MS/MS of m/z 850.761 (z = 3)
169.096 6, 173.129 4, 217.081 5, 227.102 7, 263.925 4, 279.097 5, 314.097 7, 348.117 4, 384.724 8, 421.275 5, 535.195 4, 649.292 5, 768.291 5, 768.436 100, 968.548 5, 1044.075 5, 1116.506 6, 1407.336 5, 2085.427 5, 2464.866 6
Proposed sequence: EIVVNGREYVRMYHSWQVER - low, 60% / another sequence or form - low, 40%
Fragment matches: {"768.436": "b7", "384.724": "b7++"}

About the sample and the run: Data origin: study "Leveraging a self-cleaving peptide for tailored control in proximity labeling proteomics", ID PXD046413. The sample originates from Homo sapiens. Sample details: material: cells; extract: streptavidin pull-down of biotinylated proteins. Enzyme used for proteolysis: trypsin. Instrument for these spectra: Q Exactive HF. Charge deconvolution was applied to those fragments whose charge was readable.